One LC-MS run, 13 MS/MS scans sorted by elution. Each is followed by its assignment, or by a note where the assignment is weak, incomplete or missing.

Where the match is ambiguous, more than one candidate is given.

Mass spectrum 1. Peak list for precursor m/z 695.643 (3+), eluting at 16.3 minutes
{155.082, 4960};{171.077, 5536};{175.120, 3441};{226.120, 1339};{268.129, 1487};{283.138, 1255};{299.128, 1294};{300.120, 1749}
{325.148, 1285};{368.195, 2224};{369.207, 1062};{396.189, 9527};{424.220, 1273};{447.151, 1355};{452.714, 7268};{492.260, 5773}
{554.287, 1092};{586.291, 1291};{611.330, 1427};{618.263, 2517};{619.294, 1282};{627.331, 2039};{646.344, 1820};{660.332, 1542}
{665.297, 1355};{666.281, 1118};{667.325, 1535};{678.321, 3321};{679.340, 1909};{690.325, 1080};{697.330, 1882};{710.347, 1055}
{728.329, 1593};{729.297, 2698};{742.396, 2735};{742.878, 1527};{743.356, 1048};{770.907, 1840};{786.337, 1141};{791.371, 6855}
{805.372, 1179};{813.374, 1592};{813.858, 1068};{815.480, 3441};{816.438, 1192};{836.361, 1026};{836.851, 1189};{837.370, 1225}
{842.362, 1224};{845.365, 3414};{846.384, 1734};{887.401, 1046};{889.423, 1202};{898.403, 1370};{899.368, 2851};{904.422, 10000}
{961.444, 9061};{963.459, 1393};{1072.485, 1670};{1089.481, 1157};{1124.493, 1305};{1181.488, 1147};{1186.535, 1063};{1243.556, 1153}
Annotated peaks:
- 904.42: y8
- 396.19: b5
- 961.44: y9
- 452.71: y8^2
- 791.37: y7
- 492.26: y4
- 171.08: internal P[+15.9949]G
- 155.08: b2
- 175.12: y1
- 845.37: y16^2
- 678.32: y6
- 899.37: b10
- 368.20: a5
- 300.12: internal P[+15.9949]GE
- 1072.49: y10-17
- 268.13: b3
- 226.12: internal PQ
- 325.15: b4
- 836.85: y16-17^2
- 1089.48: y10
- 1243.56: y12
- 1181.49: b13
- 1186.54: y11
- 887.40: y8-17
- 836.36: y16-18^2
Peptide: GPP[+15.9949]GAP[+15.9949]GEM[+15.9949]GPQGP[+15.9949]P[+15.9949]GEP[+15.9949]GFR [more likely than not, 65%]

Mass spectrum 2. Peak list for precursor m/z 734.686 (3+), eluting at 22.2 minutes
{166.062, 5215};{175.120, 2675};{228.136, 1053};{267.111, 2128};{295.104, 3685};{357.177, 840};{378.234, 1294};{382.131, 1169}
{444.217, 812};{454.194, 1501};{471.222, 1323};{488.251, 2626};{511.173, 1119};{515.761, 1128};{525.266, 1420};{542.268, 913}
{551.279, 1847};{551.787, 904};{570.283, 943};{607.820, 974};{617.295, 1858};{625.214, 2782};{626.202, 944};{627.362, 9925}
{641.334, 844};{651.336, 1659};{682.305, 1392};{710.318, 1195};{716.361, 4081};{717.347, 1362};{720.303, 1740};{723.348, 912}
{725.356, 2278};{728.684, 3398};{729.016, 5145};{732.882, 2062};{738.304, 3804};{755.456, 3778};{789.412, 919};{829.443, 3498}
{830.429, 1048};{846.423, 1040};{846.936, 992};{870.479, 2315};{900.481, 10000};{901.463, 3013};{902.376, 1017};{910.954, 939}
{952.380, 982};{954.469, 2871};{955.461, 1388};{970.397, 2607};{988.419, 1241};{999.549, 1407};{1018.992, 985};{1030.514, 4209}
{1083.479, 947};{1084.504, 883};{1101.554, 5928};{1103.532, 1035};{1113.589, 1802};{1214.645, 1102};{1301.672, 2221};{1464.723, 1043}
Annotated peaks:
- 627.36: y5
- 1101.55: y9
- 166.06: b1
- 729.02: prec-17^3
- 1030.51: y8
- 738.30: b6
- 755.46: y6
- 295.10: b2
- 728.68: prec-18^3
- 954.47: y16^2
- 625.21: b5
- 175.12: y1
- 970.40: b8-18
- 870.48: y7
- 1301.67: y11
- 267.11: a2
- 551.28: y9^2
- 720.30: b6-18
- 651.34: y11^2
- 378.23: y6^2
- 988.42: b8
- 382.13: b3
- 515.76: y8^2
- 511.17: b4
- 1214.65: y10
- 228.14: internal NL
- 1464.72: y12
- 846.42: y14^2
- 1018.99: y17^2
- 607.82: y10^2
- 1083.48: b9-18
- 910.95: y15^2
- 789.41: y13^2
- 542.27: y9-18^2
- 1084.50: y9-17
- 357.18: internal ENL
Peptide: [+27.9949]-HESENLYSIAC[+57.0215]DKPQQVR [more likely than not, 80%]

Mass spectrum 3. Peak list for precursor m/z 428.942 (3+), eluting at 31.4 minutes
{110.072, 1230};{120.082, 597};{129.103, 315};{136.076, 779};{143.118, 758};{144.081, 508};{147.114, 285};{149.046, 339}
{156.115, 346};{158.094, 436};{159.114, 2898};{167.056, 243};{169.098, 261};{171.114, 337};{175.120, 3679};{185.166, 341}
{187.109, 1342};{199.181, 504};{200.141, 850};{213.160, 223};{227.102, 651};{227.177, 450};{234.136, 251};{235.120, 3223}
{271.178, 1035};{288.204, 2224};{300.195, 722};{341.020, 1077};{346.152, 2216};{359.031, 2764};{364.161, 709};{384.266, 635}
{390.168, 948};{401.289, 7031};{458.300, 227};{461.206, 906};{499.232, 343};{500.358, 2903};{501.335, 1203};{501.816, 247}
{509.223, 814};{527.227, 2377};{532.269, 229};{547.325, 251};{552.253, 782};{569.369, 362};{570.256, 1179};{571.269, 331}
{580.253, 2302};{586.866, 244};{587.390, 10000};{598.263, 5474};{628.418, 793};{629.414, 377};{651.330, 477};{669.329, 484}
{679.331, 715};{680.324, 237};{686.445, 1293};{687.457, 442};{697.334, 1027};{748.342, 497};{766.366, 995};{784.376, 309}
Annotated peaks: -
Peptide: no confident match

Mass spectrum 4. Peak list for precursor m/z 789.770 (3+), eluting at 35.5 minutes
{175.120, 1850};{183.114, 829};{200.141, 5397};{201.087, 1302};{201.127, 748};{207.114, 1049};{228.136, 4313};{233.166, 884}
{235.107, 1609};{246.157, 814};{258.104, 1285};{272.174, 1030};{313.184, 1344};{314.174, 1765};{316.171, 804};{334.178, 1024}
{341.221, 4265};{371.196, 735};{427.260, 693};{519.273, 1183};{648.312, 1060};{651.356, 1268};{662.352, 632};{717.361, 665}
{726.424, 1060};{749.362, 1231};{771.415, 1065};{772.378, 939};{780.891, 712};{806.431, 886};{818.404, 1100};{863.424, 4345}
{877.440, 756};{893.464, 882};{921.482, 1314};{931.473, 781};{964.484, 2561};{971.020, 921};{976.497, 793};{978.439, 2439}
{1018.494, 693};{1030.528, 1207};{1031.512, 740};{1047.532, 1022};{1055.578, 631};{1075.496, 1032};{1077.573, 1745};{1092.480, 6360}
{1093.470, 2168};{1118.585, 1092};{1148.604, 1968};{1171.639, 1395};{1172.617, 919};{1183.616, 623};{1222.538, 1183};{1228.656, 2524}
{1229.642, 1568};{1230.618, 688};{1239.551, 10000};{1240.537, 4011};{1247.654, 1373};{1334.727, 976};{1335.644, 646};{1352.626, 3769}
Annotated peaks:
- 1228.66: y10
- 1148.60: y20^2
- 175.12: y1
- 314.17: b3
- 921.48: y16^2
- 201.09: b2
- 818.40: y6
- 971.02: y17^2
- 806.43: y14^2
- 427.26: b4
- 717.36: y5
Peptide: AELLVTEAPSKPITVTVE[+57.0215]EQR [less likely, 20%]; alternatively AELLVTEAPSKPITVTVEE[+57.0215]QR [less likely, 20%]

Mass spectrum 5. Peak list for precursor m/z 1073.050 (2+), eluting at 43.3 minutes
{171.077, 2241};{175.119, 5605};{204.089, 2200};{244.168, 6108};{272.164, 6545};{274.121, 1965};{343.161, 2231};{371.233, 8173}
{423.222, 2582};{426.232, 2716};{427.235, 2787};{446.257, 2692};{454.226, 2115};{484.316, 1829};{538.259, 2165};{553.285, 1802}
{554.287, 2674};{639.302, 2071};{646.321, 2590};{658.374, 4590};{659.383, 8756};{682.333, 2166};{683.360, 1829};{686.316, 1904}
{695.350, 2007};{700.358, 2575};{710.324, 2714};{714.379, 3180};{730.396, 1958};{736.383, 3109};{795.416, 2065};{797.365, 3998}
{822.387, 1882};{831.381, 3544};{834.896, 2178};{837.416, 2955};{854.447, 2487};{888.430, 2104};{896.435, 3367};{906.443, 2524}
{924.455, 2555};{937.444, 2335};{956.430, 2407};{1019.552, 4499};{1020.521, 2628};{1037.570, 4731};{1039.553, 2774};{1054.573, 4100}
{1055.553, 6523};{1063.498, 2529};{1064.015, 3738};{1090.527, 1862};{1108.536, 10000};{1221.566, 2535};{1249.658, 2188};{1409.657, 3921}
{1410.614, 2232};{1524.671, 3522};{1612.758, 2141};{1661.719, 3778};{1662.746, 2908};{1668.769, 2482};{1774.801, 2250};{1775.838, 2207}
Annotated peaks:
- 1108.54: y10
- 371.23: b3
- 272.16: b2
- 244.17: a2
- 1037.57: b9
- 1019.55: b9-18
- 797.37: y7
- 1409.66: y13
- 1064.02: prec-18^2
- 831.38: y15^2
- 896.44: y8
- 710.32: y6
- 646.32: y12-17^2
- 423.22: y3
- 937.44: y17^2
- 1249.66: b11
- 538.26: y4
- 639.30: y5
- 795.42: b15-18^2
- 822.39: y15-18^2
- 1090.53: y10-18
- 484.32: b4
Peptide: [+57.0215]-TIVLHDTSLPDVSATDFEK [about even, 55%]

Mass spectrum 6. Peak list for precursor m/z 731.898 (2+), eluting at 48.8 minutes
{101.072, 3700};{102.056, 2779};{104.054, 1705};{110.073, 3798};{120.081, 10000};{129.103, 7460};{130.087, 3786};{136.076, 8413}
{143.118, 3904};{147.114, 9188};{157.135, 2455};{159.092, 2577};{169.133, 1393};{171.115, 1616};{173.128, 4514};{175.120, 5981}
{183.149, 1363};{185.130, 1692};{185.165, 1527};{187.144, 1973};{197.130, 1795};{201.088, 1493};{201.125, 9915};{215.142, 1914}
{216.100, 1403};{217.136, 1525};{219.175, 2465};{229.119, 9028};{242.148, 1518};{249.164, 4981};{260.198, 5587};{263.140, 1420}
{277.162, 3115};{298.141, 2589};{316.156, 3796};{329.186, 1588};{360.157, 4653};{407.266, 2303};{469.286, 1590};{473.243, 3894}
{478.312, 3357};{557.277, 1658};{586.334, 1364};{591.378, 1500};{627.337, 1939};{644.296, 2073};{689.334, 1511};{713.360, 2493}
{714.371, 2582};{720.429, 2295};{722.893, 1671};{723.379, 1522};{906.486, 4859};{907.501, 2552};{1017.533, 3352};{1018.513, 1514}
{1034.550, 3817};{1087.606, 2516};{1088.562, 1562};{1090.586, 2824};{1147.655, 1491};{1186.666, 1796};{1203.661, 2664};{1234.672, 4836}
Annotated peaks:
- 120.08: imm F
- 201.13: a2
- 147.11: y1
- 229.12: b2
- 129.10: y1-18
- 260.20: y2
- 906.49: y7
- 1234.67: y10
- 1034.55: y8
- 316.16: b3
- 130.09: y1-17
- 101.07: imm Q
- 478.31: y4
- 1017.53: y8-17
- 102.06: imm E
- 298.14: b3-18
- 157.14: internal IA-28
- 407.27: y3
- 720.43: y6
- 185.13: internal IA
- 722.89: prec-18^2
- 723.38: prec-17^2
- 591.38: y5
- 1147.66: y9
Peptide: VESLQE[+57.0215]EIAFLK [more likely than not, 70%]

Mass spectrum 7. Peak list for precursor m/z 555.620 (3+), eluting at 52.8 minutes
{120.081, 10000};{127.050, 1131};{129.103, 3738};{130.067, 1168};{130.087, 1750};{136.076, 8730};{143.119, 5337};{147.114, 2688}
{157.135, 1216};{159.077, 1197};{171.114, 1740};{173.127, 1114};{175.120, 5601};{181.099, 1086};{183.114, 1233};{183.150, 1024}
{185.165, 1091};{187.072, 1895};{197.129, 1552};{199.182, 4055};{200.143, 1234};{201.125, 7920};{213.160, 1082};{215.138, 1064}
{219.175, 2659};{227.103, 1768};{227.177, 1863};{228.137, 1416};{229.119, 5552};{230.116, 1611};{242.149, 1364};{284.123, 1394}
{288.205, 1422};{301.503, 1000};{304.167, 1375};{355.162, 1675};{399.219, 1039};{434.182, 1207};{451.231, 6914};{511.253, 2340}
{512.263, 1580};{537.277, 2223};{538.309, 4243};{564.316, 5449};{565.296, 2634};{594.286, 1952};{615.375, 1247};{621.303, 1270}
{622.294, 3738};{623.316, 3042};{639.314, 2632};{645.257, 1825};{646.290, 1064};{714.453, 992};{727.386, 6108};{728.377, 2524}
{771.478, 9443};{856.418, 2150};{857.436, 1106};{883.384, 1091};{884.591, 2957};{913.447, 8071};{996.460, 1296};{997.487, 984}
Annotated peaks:
- 120.08: imm F
- 136.08: imm Y
- 913.45: y7
- 451.23: y3
- 727.39: y5
- 175.12: y1
- 564.32: y4
- 143.12: a1
- 639.31: b7
- 511.25: b5
- 856.42: y6
- 187.07: internal GE
- 227.10: internal PE
- 171.11: b1
- 355.16: internal GPEA
- 228.14: b2
- 304.17: y2
- 242.15: internal AGL
- 621.30: b7-18
- 200.14: a2
- 159.08: internal GE-28
Peptide: [+57.0215]-LGGPEAGLGEYLFER [about even, 60%]; alternatively LGGPE[+57.0215]AGLGEYLFER [less likely, 10%]

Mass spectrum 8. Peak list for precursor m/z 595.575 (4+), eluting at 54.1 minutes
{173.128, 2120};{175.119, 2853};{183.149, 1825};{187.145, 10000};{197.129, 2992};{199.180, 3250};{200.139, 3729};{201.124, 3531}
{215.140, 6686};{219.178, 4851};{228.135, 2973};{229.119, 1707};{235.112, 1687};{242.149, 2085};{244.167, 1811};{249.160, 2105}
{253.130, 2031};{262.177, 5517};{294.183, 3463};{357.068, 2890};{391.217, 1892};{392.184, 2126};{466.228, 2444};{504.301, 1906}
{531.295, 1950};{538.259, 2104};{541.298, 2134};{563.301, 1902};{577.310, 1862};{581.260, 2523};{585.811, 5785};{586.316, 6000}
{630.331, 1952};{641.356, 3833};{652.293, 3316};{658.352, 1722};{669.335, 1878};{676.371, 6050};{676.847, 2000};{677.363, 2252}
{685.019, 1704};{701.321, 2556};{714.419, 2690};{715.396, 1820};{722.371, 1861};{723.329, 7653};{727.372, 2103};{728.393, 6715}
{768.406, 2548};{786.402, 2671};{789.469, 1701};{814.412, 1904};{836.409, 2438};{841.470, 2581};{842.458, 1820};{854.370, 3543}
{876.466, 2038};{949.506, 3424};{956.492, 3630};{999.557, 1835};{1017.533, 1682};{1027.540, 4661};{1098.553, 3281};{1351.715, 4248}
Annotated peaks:
- 187.15: a2
- 728.39: y6
- 215.14: b2
- 676.37: y13^2
- 262.18: y2
- 1027.54: y9
- 1351.72: y13
- 641.36: y5
- 956.49: y8
- 197.13: b2-18
- 228.14: internal GVA
- 786.40: y15-18^2
- 841.47: y7
- 392.18: internal LYD
- 242.15: internal VAA
- 630.33: y18^3
- 504.30: y4
- 563.30: b10^2
- 391.22: y3
- 722.37: y20^3
- 244.17: y2-18
- 1017.53: y19-18^2
Peptide: LTLYDIAHTPGVAADLSHIETK[+14.0157] [more likely than not, 80%]; alternatively LTLYDIAHTPGVAADLSHIE[+14.0157]TK [less likely, 5%]
Protein match: Malate dehydrogenase, mitochondrial (MDH2, P40926)

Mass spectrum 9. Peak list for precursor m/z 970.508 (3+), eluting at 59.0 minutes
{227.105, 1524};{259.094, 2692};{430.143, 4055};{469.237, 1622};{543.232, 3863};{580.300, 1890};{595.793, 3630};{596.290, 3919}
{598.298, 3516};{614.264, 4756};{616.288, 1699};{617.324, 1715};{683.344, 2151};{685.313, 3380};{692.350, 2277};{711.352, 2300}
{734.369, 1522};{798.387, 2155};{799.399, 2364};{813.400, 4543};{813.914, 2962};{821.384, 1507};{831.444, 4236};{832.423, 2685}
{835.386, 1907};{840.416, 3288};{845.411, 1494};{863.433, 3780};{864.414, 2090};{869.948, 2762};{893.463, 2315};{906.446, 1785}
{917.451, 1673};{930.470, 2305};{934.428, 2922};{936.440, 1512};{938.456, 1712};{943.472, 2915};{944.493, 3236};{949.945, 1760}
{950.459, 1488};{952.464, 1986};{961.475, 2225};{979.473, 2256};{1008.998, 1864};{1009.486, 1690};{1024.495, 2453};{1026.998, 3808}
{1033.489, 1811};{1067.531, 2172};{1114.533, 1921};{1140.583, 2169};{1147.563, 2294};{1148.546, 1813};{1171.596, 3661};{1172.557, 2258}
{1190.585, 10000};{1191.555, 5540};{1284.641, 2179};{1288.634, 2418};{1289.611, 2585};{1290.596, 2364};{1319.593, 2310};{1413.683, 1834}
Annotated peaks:
- 813.40: b15^2
- 1171.60: y10
- 598.30: b11^2
- 943.47: b17^2
- 869.95: b16^2
- 1289.61: y23-17^2
- 1024.50: y9
- 893.46: y8
- 930.47: b9
- 711.35: b7-17
- 692.35: b13^2
- 1284.64: y11
- 1067.53: b10
- 798.39: y14-18^2
- 683.34: b13-18^2
- 1009.00: b18^2
- 1413.68: y12
- 617.32: y6
Peptide: VTNVK[+14.0157]DGTTHQTSLELFMYLNEVAGK [less likely, 25%]; alternatively VTNVKD[+14.0157]GTTHQTSLELFMYLNEVAGK [less likely, 5%]

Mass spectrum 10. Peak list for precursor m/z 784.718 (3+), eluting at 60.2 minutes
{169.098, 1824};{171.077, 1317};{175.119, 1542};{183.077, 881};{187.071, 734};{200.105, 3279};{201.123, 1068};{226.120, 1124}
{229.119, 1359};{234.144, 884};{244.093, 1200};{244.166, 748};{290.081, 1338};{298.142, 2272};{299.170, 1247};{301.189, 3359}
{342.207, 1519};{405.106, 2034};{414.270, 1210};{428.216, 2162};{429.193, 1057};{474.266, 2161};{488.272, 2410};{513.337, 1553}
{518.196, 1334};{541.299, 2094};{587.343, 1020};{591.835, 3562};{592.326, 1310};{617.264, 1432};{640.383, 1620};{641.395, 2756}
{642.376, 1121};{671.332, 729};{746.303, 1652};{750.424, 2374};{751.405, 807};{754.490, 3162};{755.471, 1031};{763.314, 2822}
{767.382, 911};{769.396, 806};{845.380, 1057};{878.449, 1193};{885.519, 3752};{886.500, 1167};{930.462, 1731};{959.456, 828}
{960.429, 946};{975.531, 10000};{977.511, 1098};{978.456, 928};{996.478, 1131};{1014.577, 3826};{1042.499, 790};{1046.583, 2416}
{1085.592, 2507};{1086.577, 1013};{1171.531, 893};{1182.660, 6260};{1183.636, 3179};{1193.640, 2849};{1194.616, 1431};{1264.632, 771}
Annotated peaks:
- 975.53: y8
- 1193.64: y10
- 1046.58: y9
- 488.27: y8^2
- 750.42: y6
- 474.27: y4
- 405.11: b3
- 746.30: b6
- 175.12: y1
- 342.21: internal LVE
- 617.26: b5
- 290.08: b2
- 518.20: b4
- 845.38: b7
- 587.34: y5
Peptide: [+43.0058]-DMDLVEVNEAFAPQYLAVER [highly likely, 85%]
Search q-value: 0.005; Protein match: 3-ketoacyl-CoA thiolase, mitochondrial (ACAA2, P42765)

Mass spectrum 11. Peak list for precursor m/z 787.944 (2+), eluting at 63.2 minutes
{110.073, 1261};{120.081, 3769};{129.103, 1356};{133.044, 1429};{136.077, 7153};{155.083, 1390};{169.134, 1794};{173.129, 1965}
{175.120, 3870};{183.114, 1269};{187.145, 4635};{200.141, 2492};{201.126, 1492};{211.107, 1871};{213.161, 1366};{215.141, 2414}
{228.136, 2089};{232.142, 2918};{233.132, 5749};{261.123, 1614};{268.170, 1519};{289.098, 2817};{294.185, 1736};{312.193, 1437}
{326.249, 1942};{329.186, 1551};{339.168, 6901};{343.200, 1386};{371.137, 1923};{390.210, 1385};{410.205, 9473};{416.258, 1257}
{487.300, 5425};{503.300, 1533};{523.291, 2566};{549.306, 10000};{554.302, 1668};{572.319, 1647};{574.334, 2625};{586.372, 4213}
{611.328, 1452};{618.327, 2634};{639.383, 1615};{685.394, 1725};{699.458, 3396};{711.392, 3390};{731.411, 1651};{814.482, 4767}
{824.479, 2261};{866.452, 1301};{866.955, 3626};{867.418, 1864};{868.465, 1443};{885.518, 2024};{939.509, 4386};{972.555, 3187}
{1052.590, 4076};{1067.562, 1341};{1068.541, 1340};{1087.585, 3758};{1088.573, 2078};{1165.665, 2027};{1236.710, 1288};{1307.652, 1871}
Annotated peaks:
- 410.21: b4
- 339.17: b3
- 939.51: y9
- 1052.59: y10
- 175.12: y1
- 711.39: y7
- 574.33: y6
- 523.29: b5
- 200.14: a2
- 824.48: y8
- 228.14: b2
- 1165.67: y11
- 211.11: b2-17
- 329.19: internal ALGS
- 503.30: y5
- 390.21: y4
- 1236.71: y12
- 110.07: imm H
Peptide: LNQ[-17.0265]ALLDLHALGSAR [about even, 55%]; alternatively LN[-17.0265]QALLDLHALGSAR [less likely, 15%]

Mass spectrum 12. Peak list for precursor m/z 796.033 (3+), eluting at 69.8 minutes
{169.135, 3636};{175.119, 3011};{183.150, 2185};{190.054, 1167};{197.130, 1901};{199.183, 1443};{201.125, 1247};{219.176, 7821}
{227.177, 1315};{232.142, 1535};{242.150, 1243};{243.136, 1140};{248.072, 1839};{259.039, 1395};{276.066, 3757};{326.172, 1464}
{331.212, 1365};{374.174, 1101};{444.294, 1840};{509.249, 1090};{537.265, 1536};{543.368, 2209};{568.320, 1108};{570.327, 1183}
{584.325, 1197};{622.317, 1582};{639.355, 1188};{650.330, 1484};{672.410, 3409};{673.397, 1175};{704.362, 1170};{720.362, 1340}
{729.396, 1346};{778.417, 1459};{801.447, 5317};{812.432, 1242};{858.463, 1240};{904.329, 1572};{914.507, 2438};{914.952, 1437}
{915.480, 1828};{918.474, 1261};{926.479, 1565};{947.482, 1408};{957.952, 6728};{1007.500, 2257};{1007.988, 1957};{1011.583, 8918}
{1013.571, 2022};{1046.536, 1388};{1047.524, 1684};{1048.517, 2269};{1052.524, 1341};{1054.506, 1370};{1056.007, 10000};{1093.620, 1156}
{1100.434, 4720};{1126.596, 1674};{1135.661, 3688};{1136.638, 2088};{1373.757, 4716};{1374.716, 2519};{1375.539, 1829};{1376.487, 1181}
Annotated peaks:
- 1056.01: y18^2
- 1011.58: y9
- 957.95: y16^2
- 801.45: y7
- 276.07: b2
- 672.41: y6
- 175.12: y1
- 1007.50: y17^2
- 543.37: y5
- 444.29: y4
- 248.07: a2
- 1126.60: y10
- 232.14: y2
- 326.17: internal DPL
- 331.21: y3
Peptide: DC[+57.0215]PVSSYNEWDPLEEVIVGR and a sodium ion in place of a proton (+21.982 Da), position not fixed by the fragments [highly likely, 90%]
Protein match: Glycine amidinotransferase, mitochondrial (GATM, P50440)

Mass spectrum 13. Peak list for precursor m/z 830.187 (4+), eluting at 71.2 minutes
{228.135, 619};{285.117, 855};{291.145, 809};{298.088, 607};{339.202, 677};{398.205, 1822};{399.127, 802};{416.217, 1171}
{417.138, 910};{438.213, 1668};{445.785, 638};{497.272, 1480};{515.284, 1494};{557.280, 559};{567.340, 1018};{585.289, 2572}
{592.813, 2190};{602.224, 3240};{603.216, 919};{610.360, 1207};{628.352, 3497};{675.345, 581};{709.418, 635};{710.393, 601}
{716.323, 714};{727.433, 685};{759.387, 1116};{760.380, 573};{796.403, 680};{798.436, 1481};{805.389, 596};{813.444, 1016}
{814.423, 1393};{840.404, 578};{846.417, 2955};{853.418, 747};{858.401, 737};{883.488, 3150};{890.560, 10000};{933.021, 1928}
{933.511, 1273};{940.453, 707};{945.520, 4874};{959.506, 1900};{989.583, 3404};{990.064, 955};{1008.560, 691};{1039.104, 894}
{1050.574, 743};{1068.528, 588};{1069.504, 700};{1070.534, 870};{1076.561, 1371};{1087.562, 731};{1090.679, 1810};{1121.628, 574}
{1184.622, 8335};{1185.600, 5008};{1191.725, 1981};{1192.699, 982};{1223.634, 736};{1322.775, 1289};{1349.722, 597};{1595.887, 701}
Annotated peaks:
- 1184.62: y10
- 628.35: y5
- 602.22: b6
- 846.42: y7
- 592.81: y10^2
- 959.51: y8
- 798.44: y14^2
- 759.39: y6
- 1070.53: y9-17
- 853.42: b17-17^2
- 1087.56: y9
- 1595.89: y14
- 339.20: internal LPQ
- 298.09: b3-18
- 805.39: b16^2
- 557.28: internal PQISM
Peptide: C[+39.9949]TATNAAGTTQSHVLLLVQALPQISMPQEVR [about even, 40%]

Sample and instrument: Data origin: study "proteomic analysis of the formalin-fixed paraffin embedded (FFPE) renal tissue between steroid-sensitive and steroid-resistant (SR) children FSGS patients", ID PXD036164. Organism(s): Homo sapiens. Experimental condition: material: kidney biopsy, formalin-fixed paraffin-embedded; clinical group: focal segmental glomerulosclerosis (children). Digested with trypsin. Fragmentation by HCD; spectra measured on Q Exactive HF.